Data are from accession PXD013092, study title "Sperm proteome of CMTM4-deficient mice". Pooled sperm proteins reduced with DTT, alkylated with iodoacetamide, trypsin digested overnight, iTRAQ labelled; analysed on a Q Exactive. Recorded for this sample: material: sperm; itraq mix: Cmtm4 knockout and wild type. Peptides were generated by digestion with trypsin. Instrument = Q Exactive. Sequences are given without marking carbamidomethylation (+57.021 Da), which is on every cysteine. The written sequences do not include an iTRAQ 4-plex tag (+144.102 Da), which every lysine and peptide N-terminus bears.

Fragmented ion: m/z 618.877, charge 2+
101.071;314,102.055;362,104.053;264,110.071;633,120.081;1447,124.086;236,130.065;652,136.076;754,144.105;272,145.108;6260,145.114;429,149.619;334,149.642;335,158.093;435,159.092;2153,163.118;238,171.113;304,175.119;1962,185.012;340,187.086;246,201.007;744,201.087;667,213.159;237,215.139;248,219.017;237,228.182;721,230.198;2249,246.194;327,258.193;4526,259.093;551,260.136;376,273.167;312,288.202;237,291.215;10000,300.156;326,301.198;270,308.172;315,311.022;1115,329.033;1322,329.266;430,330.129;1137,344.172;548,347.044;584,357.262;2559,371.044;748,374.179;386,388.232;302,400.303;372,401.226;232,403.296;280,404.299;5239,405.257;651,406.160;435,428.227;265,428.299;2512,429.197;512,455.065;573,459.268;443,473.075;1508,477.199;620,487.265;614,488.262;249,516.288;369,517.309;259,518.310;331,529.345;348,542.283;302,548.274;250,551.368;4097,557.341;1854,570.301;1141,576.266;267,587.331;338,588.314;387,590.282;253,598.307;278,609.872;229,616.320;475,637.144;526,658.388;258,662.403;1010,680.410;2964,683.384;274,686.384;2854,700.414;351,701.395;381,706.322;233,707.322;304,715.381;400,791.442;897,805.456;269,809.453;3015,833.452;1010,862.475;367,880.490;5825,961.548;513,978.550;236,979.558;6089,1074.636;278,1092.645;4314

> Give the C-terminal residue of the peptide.
Lysine (K)

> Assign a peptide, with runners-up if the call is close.
IVAEEFLK - very strong, 99%

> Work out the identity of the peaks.
291.215: y1 | 404.299: y2 | 551.368: y3 | 680.410: y4 | 809.453: y5 | 880.490: y6 | 979.558: y7 | 258.193: b1 | 357.262: b2 | 428.299: b3 | 557.341: b4 | 686.384: b5 | 833.452: b6 | 662.403: y4-H2O | 791.442: y5-H2O | 862.475: y6-H2O | 961.548: y7-H2O | 230.198: a1 | 329.266: a2 | 400.303: a3 | 529.345: a4 | 658.388: a5 | 805.456: a6 | 609.872: precursor-H2O²⁺ | 171.113: int VA | 201.087: int AE | 259.093: int EE | 300.156: int VAE | 330.129: int AEE | 406.160: int EEF | 429.197: int VAEE | 477.199: int AEEF | 102.055: imm. E | 120.081: imm. F | 145.108: intact tag

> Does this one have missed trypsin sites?
Missed sites: 0.

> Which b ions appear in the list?
b1, b2, b3, b4, b5 and b6.

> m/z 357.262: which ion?
The annotation at m/z 357.262 is b2, which stands for the first 2 residues (IV), charge 1+.

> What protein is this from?
Actin-related protein 2/3 complex subunit 4 (Arpc4, P59999), residues 159 to 166.